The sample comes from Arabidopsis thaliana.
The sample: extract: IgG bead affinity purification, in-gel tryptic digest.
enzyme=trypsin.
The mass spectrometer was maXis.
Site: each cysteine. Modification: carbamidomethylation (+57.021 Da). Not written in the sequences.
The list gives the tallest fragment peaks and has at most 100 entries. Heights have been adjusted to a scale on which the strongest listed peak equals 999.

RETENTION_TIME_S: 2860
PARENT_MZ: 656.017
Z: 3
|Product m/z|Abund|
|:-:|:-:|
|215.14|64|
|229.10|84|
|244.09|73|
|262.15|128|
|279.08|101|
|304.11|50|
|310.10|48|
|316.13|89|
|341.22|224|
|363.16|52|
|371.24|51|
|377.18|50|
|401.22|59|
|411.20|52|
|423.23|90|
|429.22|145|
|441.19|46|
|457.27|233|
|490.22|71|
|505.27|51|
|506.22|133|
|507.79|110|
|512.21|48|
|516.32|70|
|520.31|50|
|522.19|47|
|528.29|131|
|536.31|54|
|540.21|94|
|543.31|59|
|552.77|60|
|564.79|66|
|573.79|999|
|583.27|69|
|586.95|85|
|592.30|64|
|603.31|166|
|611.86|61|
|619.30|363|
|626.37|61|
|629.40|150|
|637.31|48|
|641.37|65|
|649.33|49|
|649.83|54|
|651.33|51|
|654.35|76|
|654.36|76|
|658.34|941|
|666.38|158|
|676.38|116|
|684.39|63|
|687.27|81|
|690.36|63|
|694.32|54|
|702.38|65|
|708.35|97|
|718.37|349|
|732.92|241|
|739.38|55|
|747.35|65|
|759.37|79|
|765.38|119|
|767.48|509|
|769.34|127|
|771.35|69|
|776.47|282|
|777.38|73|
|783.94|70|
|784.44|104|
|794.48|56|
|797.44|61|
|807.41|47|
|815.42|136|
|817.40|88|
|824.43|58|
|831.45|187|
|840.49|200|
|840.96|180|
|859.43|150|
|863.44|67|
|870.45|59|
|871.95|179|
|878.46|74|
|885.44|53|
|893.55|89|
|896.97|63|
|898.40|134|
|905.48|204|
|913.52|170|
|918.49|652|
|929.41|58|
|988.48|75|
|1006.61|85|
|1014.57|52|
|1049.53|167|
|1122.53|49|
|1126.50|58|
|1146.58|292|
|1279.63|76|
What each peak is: 341.22 is y3, 611.86 is y11(2+), 666.38 is y6, 676.38 is y12(2+), 690.36 is b13-H2O(2+), 732.92 is y13(2+), 776.47 is y7-H2O, 794.48 is y7, 797.44 is y14(2+), 840.96 is y15(2+), 893.55 is y8, 896.97 is y16-NH3(2+), 905.48 is y16(2+)
Interpretation: GVESEIESEIVKPVEPPK
Certainty: probable
Runners-up: none
Modifications: none | Molecular formula: C87H144N20O31 | Intensity explained: 14% | Bond coverage: 10 of 17 | Order not shown by the fragments: G1-V2, S8-I10, P13-E15, P16-K18